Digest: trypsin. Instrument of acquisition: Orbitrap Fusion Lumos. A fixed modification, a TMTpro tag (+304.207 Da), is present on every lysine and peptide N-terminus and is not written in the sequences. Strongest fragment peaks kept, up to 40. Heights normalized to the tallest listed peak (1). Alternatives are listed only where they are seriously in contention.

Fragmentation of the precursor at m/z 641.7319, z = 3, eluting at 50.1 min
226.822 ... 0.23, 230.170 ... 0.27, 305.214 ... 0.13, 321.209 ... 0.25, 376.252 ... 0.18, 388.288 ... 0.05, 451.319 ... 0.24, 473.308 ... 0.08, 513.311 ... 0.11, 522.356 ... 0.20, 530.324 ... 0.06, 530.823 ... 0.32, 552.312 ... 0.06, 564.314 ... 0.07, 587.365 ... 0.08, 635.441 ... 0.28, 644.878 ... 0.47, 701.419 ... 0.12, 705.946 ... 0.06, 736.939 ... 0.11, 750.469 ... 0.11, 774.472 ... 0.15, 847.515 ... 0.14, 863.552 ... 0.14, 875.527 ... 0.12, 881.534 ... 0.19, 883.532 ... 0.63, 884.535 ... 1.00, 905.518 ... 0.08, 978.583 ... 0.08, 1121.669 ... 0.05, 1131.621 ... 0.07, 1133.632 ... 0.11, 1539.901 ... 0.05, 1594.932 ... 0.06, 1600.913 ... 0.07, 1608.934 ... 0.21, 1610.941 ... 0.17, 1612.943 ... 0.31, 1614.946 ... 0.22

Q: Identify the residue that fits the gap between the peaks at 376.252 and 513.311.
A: They sit 137.059 apart, and that matches histidine (H) (residue mass 137.059).

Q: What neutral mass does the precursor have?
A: Taking the proton mass 1.00728 off the m/z and then multiplying by 3 gives 1922.174 Da.

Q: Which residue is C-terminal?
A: K (lysine).

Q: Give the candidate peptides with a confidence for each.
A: AHKDLDLAK - firm

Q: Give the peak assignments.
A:
- b6 2+, 644.878
- b4 2+, 530.823
- y3, 635.441
- y1, 451.319
- y2, 522.356
- b1, 376.252
- y8 2+, 774.472
- y5, 863.552
- tag ion, 305.214
- b7 2+, 701.419
- y4, 750.469
- b8 2+, 736.939
- b2, 513.311
- b5 2+, 587.365
- y6, 978.583
- b3 2+, 473.308
- y7 2+, 705.946

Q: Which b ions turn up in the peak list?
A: b1, b2, b3, b4, b5, b6, b7 and b8.